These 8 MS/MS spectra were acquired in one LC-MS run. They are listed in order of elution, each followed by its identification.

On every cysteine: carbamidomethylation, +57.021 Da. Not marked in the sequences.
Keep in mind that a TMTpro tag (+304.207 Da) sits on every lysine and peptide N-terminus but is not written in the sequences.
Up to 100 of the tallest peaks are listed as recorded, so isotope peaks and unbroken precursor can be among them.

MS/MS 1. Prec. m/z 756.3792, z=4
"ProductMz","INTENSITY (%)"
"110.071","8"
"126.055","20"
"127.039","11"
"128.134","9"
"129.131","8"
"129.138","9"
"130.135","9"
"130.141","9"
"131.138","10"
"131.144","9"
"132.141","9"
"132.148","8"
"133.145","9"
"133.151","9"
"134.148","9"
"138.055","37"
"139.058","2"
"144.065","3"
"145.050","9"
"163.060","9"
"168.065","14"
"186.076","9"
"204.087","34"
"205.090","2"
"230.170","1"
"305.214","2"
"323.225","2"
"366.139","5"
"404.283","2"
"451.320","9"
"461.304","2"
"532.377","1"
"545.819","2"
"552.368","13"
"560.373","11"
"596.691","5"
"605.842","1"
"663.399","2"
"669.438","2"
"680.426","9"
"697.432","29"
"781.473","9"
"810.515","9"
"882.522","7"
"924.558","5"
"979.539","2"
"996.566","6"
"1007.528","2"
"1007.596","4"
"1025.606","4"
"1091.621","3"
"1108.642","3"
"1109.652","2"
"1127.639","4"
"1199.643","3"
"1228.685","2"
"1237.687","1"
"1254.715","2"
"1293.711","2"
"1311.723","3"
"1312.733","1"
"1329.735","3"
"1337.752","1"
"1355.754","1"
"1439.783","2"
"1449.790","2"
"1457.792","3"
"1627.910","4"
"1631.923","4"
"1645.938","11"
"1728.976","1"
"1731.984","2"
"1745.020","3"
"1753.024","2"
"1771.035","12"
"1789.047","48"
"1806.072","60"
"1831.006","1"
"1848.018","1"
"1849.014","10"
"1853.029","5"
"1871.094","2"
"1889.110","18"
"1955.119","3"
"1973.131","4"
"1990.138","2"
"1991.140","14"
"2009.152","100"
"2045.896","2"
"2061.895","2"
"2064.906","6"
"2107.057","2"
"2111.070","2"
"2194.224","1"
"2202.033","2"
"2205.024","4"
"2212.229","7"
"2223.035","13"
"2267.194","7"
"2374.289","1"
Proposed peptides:
  VGVHIN(+1216.42)TTQTK (fairly confident, 90%)
Calculated monoisotopic mass: 3021.4885 Da; Backbone bonds with an ion: 10 of 10
Marked peaks: 110.071 [imm H] | 128.134 [reporter] | 129.131 [reporter] | 129.138 [reporter] | 130.135 [reporter] | 130.141 [reporter] | 131.138 [reporter] | 131.144 [reporter] | 132.141 [reporter] | 132.148 [reporter] | 133.145 [reporter] | 133.151 [reporter] | 134.148 [reporter] | 138.055 [oxonium HexNAc fragment] | 139.058 [oxonium HexNAc fragment isotope] | 144.065 [oxonium HexNAc fragment] | 168.065 [oxonium HexNAc-2H2O] | 186.076 [oxonium HexNAc-H2O] | 204.087 [oxonium HexNAc] | 205.090 [oxonium HexNAc isotope] | 305.214 [whole tag] | 366.139 [oxonium HexHexNAc] | 404.283 [b(1)] | 451.320 [y(1)] | 461.304 [b(2)] | 532.377 [a(3)] | 552.368 [y(2)] | 560.373 [b(3)] | 663.399 [y(3)-NH3] | 669.438 [a(4)] | 680.426 [y(3)] | 697.432 [b(4)] | 781.473 [y(4)] | 810.515 [b(5)] | 882.522 [y(5)] | 924.558 [b(6)] | 979.539 [y(6)-NH3] | 996.566 [y(6)] | 1007.596 [b(7)-H2O] | 1025.606 [b(7)] | 1108.642 [b(8)-H2O] | 1109.652 [b(8)-H2O isotope] | 1237.687 [b(9)-NH3] | 1254.715 [b(9)] | 1337.752 [b(10)-H2O] | 1355.754 [b(10)] | 1806.072 [Y0] | 2009.152 [Y1] | 2212.229 [Y2] | 2374.289 [Y3]

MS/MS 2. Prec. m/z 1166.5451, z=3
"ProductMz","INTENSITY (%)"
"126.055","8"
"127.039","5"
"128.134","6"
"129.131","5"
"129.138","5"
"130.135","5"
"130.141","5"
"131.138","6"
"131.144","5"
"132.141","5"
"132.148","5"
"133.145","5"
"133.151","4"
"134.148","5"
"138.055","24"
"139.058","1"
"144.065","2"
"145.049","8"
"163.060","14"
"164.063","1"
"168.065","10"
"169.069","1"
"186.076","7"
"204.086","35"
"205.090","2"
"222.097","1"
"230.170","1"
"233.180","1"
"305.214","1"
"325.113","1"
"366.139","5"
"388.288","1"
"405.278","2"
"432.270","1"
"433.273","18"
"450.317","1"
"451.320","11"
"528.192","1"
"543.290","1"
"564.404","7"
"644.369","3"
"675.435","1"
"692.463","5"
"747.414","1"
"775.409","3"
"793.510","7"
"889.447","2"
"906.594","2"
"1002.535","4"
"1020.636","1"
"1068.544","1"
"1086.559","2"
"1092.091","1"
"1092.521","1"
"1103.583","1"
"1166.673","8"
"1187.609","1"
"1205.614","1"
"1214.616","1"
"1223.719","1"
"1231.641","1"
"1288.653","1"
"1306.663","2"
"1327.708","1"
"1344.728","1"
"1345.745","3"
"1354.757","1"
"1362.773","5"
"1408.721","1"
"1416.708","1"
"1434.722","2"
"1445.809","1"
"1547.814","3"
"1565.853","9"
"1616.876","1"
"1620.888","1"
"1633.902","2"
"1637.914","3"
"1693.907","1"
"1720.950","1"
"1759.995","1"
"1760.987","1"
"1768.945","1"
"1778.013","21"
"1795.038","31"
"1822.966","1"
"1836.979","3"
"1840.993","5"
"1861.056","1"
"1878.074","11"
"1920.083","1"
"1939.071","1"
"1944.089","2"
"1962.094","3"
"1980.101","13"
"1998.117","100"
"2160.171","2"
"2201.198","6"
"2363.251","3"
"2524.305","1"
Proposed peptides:
  QPNMN(+1702.58)LTQLK (fairly confident, 90%)
Calculated monoisotopic mass: 3496.6132 Da; Backbone bonds with an ion: 8 of 9
Marked peaks: 128.134 [reporter] | 129.131 [reporter] | 129.138 [reporter] | 130.135 [reporter] | 130.141 [reporter] | 131.138 [reporter] | 131.144 [reporter] | 132.141 [reporter] | 132.148 [reporter] | 133.145 [reporter] | 133.151 [reporter] | 134.148 [reporter] | 138.055 [oxonium HexNAc fragment] | 139.058 [oxonium HexNAc fragment isotope] | 144.065 [oxonium HexNAc fragment] | 168.065 [oxonium HexNAc-2H2O] | 169.069 [oxonium HexNAc-2H2O isotope] | 186.076 [oxonium HexNAc-H2O] | 204.086 [oxonium HexNAc] | 205.090 [oxonium HexNAc isotope] | 305.214 [whole tag] | 366.139 [oxonium HexHexNAc] | 405.278 [a(1)] | 433.273 [b(1)] | 451.320 [y(1)] | 528.192 [oxonium Hex2HexNAc] | 564.404 [y(2)] | 644.369 [b(3)] | 675.435 [y(3)-NH3] | 692.463 [y(3)] | 747.414 [a(4)] | 775.409 [b(4)] | 793.510 [y(4)] | 889.447 [b(5)] | 906.594 [y(5)] | 1002.535 [b(6)] | 1086.559 [b(7)-NH3] | 1103.583 [b(7)] | 1231.641 [b(8)] | 1345.745 [y(9)-NH3] | 1362.773 [y(9)] | 1795.038 [Y0] | 1998.117 [Y1] | 2201.198 [Y2] | 2363.251 [Y3]

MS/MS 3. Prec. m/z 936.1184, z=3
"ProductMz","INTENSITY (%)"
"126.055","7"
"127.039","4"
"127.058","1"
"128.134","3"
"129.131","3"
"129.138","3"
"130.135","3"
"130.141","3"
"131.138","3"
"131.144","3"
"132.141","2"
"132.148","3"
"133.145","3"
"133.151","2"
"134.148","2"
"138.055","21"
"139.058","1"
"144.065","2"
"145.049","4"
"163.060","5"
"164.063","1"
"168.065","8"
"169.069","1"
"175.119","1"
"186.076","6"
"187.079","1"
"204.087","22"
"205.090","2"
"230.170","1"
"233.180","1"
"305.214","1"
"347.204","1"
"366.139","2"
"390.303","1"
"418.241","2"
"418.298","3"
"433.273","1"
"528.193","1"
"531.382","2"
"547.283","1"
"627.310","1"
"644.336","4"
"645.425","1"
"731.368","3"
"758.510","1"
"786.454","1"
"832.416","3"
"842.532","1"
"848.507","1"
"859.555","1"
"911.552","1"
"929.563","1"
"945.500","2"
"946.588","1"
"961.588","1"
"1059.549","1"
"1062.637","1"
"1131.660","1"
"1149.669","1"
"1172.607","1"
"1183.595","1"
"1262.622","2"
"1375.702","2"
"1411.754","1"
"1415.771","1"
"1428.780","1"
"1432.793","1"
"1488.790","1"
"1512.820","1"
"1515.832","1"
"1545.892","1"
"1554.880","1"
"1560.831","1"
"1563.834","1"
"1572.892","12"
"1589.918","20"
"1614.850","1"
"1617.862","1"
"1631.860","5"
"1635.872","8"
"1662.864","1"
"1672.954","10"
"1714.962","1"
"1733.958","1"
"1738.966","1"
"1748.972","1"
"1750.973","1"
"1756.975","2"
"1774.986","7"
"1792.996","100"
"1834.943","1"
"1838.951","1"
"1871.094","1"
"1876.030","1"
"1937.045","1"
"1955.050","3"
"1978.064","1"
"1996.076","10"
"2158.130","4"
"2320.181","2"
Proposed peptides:
  LLN(+1216.42)LTSPEATAR (fairly confident, 90%)
Calculated monoisotopic mass: 2805.3338 Da; Backbone bonds with an ion: 8 of 11
Marked peaks: 128.134 [reporter] | 129.131 [reporter] | 129.138 [reporter] | 130.135 [reporter] | 130.141 [reporter] | 131.138 [reporter] | 131.144 [reporter] | 132.141 [reporter] | 132.148 [reporter] | 133.145 [reporter] | 133.151 [reporter] | 134.148 [reporter] | 138.055 [oxonium HexNAc fragment] | 139.058 [oxonium HexNAc fragment isotope] | 144.065 [oxonium HexNAc fragment] | 168.065 [oxonium HexNAc-2H2O] | 169.069 [oxonium HexNAc-2H2O isotope] | 175.119 [y(1)] | 186.076 [oxonium HexNAc-H2O] | 187.079 [oxonium HexNAc-H2O isotope] | 204.087 [oxonium HexNAc] | 205.090 [oxonium HexNAc isotope] | 305.214 [whole tag] | 366.139 [oxonium HexHexNAc] | 390.303 [a(1)] | 418.241 [y(4)] | 418.298 [b(1)] | 531.382 [b(2)] | 644.336 [y(6)] | 645.425 [b(3)] | 731.368 [y(7)] | 758.510 [b(4)] | 832.416 [y(8)] | 945.500 [y(9)] | 1589.918 [Y0] | 1792.996 [Y1] | 1996.076 [Y2] | 2158.130 [Y3] | 2320.181 [Y4]

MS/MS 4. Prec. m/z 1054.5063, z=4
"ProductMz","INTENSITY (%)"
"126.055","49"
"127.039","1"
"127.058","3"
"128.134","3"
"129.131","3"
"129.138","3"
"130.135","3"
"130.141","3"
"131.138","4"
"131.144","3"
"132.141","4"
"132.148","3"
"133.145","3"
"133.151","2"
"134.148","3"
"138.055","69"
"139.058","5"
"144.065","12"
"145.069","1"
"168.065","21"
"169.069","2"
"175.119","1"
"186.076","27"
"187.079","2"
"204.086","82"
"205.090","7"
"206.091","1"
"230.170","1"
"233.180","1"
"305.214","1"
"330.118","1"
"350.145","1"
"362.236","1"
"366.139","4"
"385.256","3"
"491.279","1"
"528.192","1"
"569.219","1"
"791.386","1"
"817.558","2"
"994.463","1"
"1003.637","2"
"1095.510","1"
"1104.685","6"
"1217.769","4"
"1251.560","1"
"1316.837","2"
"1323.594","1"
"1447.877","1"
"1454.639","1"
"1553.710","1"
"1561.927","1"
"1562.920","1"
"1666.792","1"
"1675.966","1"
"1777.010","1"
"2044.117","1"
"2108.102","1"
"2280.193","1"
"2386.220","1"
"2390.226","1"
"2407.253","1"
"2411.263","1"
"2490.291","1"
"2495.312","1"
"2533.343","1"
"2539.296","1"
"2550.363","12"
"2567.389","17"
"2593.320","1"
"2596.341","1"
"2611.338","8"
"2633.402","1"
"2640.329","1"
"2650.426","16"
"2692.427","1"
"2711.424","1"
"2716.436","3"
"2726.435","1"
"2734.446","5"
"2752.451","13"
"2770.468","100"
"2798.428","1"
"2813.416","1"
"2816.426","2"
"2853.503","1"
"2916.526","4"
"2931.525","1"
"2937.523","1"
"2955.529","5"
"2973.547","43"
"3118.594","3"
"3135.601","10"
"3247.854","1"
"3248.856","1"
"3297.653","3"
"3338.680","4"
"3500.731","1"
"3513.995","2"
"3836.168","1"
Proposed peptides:
  GEGN(+1647.61)ETNNMVITWKPLR (fairly confident, 90%)
Calculated monoisotopic mass: 4213.9955 Da; Backbone bonds with an ion: 9 of 16
Marked peaks: 128.134 [reporter] | 129.131 [reporter] | 129.138 [reporter] | 130.135 [reporter] | 130.141 [reporter] | 131.138 [reporter] | 131.144 [reporter] | 132.141 [reporter] | 132.148 [reporter] | 133.145 [reporter] | 133.151 [reporter] | 134.148 [reporter] | 138.055 [oxonium HexNAc fragment] | 139.058 [oxonium HexNAc fragment isotope] | 144.065 [oxonium HexNAc fragment] | 145.069 [oxonium HexNAc fragment isotope] | 168.065 [oxonium HexNAc-2H2O] | 169.069 [oxonium HexNAc-2H2O isotope] | 175.119 [y(1)] | 186.076 [oxonium HexNAc-H2O] | 187.079 [oxonium HexNAc-H2O isotope] | 204.086 [oxonium HexNAc] | 205.090 [oxonium HexNAc isotope] | 206.091 [oxonium HexNAc 2nd isotope] | 305.214 [whole tag] | 366.139 [oxonium HexHexNAc] | 385.256 [y(3)] | 491.279 [b(2)] | 817.558 [y(4)] | 1003.637 [y(5)] | 1104.685 [y(6)] | 1217.769 [y(7)] | 1316.837 [y(8)] | 1777.010 [y(12)] | 2567.389 [Y0] | 2770.468 [Y1] | 2916.526 [Y1+Fuc] | 2973.547 [Y2] | 3135.601 [Y3] | 3297.653 [Y4]

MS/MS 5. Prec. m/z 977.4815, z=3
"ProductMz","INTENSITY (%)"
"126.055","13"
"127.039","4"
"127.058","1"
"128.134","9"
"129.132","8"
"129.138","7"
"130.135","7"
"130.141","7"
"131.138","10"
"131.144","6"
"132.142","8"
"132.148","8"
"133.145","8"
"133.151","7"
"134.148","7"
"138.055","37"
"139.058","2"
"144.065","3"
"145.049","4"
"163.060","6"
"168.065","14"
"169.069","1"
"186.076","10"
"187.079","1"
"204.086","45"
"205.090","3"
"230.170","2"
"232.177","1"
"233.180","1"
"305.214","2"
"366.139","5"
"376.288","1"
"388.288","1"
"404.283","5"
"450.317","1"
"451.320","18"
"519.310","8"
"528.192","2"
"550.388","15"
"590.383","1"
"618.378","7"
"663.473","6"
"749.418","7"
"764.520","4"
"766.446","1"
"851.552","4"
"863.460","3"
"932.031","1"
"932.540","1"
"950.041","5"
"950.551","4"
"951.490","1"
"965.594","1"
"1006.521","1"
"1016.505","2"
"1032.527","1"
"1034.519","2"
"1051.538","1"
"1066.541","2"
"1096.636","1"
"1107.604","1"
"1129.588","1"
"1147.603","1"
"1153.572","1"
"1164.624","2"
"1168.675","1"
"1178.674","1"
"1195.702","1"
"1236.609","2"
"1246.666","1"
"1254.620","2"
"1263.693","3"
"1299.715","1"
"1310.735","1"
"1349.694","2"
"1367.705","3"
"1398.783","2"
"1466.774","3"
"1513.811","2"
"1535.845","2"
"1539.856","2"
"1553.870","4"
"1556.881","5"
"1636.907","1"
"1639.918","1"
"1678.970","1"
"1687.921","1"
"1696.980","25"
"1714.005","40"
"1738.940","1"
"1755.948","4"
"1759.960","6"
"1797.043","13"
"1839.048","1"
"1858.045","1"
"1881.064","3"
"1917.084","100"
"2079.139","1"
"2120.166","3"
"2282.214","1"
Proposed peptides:
  VDVMN(+1216.42)STLVK (fairly confident, 90%)
Calculated monoisotopic mass: 2929.4221 Da; Backbone bonds with an ion: 9 of 9
Marked peaks: 128.134 [reporter] | 129.132 [reporter] | 129.138 [reporter] | 130.135 [reporter] | 130.141 [reporter] | 131.138 [reporter] | 131.144 [reporter] | 132.142 [reporter] | 132.148 [reporter] | 133.145 [reporter] | 133.151 [reporter] | 134.148 [reporter] | 138.055 [oxonium HexNAc fragment] | 139.058 [oxonium HexNAc fragment isotope] | 144.065 [oxonium HexNAc fragment] | 168.065 [oxonium HexNAc-2H2O] | 169.069 [oxonium HexNAc-2H2O isotope] | 186.076 [oxonium HexNAc-H2O] | 187.079 [oxonium HexNAc-H2O isotope] | 204.086 [oxonium HexNAc] | 205.090 [oxonium HexNAc isotope] | 305.214 [whole tag] | 366.139 [oxonium HexHexNAc] | 376.288 [a(1)] | 404.283 [b(1)] | 451.320 [y(1)] | 519.310 [b(2)] | 528.192 [oxonium Hex2HexNAc] | 550.388 [y(2)] | 618.378 [b(3)] | 663.473 [y(3)] | 749.418 [b(4)] | 764.520 [y(4)] | 851.552 [y(5)] | 863.460 [b(5)] | 965.594 [y(6)] | 1034.519 [b(7)-NH3] | 1051.538 [b(7)] | 1147.603 [b(8)-NH3] | 1164.624 [b(8)] | 1246.666 [b(9)-NH3] | 1263.693 [b(9)] | 1714.005 [Y0] | 1917.084 [Y1] | 2120.166 [Y2]

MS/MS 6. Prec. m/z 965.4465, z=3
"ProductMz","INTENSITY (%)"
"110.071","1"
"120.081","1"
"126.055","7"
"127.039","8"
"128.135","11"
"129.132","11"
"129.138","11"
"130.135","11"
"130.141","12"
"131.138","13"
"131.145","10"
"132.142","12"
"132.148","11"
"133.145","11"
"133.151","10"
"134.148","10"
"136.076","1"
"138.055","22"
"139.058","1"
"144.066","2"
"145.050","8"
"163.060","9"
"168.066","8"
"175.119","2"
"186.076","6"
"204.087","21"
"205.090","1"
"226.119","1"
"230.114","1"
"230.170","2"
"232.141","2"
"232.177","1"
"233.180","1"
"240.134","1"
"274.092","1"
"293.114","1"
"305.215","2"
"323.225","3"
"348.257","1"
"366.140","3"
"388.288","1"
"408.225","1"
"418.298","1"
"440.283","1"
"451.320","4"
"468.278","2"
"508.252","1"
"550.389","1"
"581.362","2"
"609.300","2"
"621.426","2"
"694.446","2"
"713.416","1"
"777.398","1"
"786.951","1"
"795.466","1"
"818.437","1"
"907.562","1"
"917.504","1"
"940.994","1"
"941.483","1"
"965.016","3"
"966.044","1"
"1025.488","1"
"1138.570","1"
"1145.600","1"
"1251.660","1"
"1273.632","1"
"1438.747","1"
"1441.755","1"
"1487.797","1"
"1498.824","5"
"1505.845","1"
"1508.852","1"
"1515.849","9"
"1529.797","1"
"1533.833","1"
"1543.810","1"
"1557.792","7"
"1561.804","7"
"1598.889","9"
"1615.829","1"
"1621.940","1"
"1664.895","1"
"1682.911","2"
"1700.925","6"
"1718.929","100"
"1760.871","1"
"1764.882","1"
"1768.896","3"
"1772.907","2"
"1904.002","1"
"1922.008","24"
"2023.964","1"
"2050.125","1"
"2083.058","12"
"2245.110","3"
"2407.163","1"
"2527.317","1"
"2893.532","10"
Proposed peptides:
  YLIN(+1378.48)VTFEGR (fairly confident, 90%)
Calculated monoisotopic mass: 2893.3175 Da; Backbone bonds with an ion: 7 of 9
Marked peaks: 128.135 [reporter] | 129.132 [reporter] | 129.138 [reporter] | 130.135 [reporter] | 130.141 [reporter] | 131.138 [reporter] | 131.145 [reporter] | 132.142 [reporter] | 132.148 [reporter] | 133.145 [reporter] | 133.151 [reporter] | 134.148 [reporter] | 136.076 [imm Y] | 138.055 [oxonium HexNAc fragment] | 139.058 [oxonium HexNAc fragment isotope] | 144.066 [oxonium HexNAc fragment] | 168.066 [oxonium HexNAc-2H2O] | 175.119 [y(1)] | 186.076 [oxonium HexNAc-H2O] | 204.087 [oxonium HexNAc] | 205.090 [oxonium HexNAc isotope] | 232.141 [y(2)] | 305.215 [whole tag] | 366.140 [oxonium HexHexNAc] | 468.278 [b(1)] | 508.252 [y(4)] | 581.362 [b(2)] | 609.300 [y(5)] | 694.446 [b(3)] | 1515.849 [Y0] | 1718.929 [Y1] | 1922.008 [Y2]

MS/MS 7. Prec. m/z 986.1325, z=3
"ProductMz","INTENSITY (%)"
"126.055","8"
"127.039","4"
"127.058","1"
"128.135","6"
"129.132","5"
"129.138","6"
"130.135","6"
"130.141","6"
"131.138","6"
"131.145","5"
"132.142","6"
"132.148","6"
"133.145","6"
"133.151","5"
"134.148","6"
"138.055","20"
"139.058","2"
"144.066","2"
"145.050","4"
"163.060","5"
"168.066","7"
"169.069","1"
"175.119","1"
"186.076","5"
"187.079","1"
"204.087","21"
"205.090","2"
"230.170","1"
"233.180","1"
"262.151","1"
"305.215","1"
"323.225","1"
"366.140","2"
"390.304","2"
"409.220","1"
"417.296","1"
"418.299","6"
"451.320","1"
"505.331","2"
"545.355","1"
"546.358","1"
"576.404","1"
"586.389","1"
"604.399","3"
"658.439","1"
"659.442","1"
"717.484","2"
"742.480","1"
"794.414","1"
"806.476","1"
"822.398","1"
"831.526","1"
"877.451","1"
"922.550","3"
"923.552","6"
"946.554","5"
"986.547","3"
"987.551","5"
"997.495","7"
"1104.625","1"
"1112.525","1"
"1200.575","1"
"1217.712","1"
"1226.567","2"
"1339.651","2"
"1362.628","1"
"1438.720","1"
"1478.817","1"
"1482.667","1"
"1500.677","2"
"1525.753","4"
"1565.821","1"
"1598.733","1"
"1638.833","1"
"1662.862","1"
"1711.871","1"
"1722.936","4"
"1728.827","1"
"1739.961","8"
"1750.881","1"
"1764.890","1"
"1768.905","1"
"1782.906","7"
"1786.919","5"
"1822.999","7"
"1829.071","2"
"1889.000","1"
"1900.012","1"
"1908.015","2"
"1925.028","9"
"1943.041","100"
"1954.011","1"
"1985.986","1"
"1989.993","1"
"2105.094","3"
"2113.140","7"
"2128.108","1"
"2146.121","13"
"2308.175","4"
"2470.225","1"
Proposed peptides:
  ISVLNDGTLN(+1216.42)FSR (fairly confident, 90%)
Calculated monoisotopic mass: 2955.3767 Da; Backbone bonds with an ion: 6 of 12
Marked peaks: 128.135 [reporter] | 129.132 [reporter] | 129.138 [reporter] | 130.135 [reporter] | 130.141 [reporter] | 131.138 [reporter] | 131.145 [reporter] | 132.142 [reporter] | 132.148 [reporter] | 133.145 [reporter] | 133.151 [reporter] | 134.148 [reporter] | 138.055 [oxonium HexNAc fragment] | 139.058 [oxonium HexNAc fragment isotope] | 144.066 [oxonium HexNAc fragment] | 168.066 [oxonium HexNAc-2H2O] | 169.069 [oxonium HexNAc-2H2O isotope] | 175.119 [y(1)] | 186.076 [oxonium HexNAc-H2O] | 187.079 [oxonium HexNAc-H2O isotope] | 204.087 [oxonium HexNAc] | 205.090 [oxonium HexNAc isotope] | 305.215 [whole tag] | 366.140 [oxonium HexHexNAc] | 390.304 [a(1)] | 418.299 [b(1)] | 505.331 [b(2)] | 604.399 [b(3)] | 717.484 [b(4)] | 946.554 [b(6)] | 1739.961 [Y0] | 1943.041 [Y1] | 2146.121 [Y2] | 2308.175 [Y3] | 2470.225 [Y4]

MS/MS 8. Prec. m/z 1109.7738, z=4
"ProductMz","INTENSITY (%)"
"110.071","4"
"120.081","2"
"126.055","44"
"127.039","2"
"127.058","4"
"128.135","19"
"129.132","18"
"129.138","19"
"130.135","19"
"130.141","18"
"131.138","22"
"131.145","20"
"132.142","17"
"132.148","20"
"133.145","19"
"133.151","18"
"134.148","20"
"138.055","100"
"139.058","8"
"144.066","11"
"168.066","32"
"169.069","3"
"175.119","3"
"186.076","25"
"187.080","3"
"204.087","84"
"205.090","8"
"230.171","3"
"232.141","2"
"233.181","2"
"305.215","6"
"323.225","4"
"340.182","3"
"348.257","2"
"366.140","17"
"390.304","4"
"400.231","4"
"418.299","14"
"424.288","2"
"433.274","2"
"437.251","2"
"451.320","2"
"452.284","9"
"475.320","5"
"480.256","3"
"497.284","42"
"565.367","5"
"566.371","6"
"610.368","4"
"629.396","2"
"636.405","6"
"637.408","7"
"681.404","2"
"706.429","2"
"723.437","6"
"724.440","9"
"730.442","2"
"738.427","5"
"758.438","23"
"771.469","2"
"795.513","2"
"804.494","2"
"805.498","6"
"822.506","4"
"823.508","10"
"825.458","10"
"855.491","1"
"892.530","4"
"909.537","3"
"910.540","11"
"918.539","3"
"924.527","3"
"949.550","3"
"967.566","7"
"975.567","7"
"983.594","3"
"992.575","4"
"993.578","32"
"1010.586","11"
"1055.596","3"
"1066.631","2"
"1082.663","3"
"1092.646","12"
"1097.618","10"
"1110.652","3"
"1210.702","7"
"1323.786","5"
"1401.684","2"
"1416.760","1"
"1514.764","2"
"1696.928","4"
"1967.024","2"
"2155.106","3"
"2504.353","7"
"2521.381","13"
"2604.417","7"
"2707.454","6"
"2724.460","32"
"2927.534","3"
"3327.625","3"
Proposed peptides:
  IGPGEPLELLCNVSGALPPAGR carrying about 1915 Da of N-glycan of unsettled composition (fairly confident, 90%)
Marked peaks: 128.135 [reporter] | 129.132 [reporter] | 129.138 [reporter] | 130.135 [reporter] | 130.141 [reporter] | 131.138 [reporter] | 131.145 [reporter] | 132.142 [reporter] | 132.148 [reporter] | 133.145 [reporter] | 133.151 [reporter] | 134.148 [reporter] | 138.055 [oxonium HexNAc fragment] | 139.058 [oxonium HexNAc fragment isotope] | 144.066 [oxonium HexNAc fragment] | 168.066 [oxonium HexNAc-2H2O] | 169.069 [oxonium HexNAc-2H2O isotope] | 175.119 [y(1)] | 186.076 [oxonium HexNAc-H2O] | 187.080 [oxonium HexNAc-H2O isotope] | 204.087 [oxonium HexNAc] | 205.090 [oxonium HexNAc isotope] | 232.141 [y(2)] | 305.215 [whole tag] | 366.140 [oxonium HexHexNAc] | 390.304 [a(1)] | 400.231 [y(4)] | 418.299 [b(1)] | 475.320 [b(2)] | 480.256 [y(5)-NH3] | 497.284 [y(5)] | 610.368 [y(6)] | 629.396 [b(4)] | 681.404 [y(7)] | 730.442 [a(5)] | 738.427 [y(8)] | 758.438 [b(5)] | 825.458 [y(9)] | 855.491 [b(6)] | 924.527 [y(10)] | 1097.618 [b(8)] | 1210.702 [b(9)] | 1323.786 [b(10)] | 1696.928 [b(13)] | 2521.381 [Y0] | 2724.460 [Y1] | 2927.534 [Y2]

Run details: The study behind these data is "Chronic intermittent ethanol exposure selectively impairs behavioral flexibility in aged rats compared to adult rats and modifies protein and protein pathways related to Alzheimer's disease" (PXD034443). The material is from Rattus norvegicus. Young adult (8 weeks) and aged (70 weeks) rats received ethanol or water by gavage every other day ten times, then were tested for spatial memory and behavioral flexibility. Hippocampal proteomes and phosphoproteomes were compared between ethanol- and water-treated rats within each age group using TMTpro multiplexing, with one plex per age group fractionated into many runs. The proteins were cleaved with trypsin. The spectra were recorded on Q Exactive HF.